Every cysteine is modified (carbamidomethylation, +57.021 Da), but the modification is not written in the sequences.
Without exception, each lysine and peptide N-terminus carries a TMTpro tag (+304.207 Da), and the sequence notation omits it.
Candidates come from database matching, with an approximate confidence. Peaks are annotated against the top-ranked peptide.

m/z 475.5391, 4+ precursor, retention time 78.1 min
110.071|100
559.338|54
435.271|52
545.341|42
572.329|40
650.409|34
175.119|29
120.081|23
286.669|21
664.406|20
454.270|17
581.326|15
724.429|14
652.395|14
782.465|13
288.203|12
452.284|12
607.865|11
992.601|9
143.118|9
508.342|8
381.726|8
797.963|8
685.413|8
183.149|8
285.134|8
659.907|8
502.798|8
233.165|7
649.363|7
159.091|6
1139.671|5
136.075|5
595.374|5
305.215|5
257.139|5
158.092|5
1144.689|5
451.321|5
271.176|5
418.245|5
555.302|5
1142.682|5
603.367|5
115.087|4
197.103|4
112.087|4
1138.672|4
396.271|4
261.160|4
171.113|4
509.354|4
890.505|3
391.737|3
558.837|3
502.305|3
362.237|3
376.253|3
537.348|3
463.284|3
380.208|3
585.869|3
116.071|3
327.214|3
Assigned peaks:
175.119,y1
288.203,y2
435.271,y3
572.329,y4
286.669,y4++
685.413,y5
782.465,y6
391.737,y6++
992.601,y8
603.367,y10++
659.907,y11++
724.429,y12++
452.284,b1
581.326,b2
454.270,b5++
502.798,b6++
559.338,b7++
607.865,b8++
664.406,b9++
158.092,y1-NH3
271.176,y2-NH3
418.245,y3-NH3
555.302,y4-NH3
890.505,b5-NH3
797.963,b11-NH3++
143.118,int(LG-CO)
171.113,int(LG)
233.165,int(FL-CO)
257.139,int(HF-CO)
261.160,int(FL)
285.134,int(HF)
327.214,int(LGR)
110.071,imm(H)
112.087,imm(R-NH3)
120.081,imm(F)
305.215,whole tag
Matches: {"FELGRPLPLHFLR": "99%"}
PTMs: only the fixed ones
Mass error: +3.0 ppm
Protein match: G2/mitotic-specific cyclin-B2 (CCNB2, O95067)
Position in protein: 259-271
Taxon: Homo sapiens
Precursor neutral mass: 1898.127 Da
Order not fixed by the main ion series: G4-R5

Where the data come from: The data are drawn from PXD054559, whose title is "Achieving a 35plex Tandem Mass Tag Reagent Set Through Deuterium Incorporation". The specimen is from Homo sapiens. Recorded for this sample: material: cells. Cleavage enzyme: trypsin. The peptide ions were fragmented by HCD.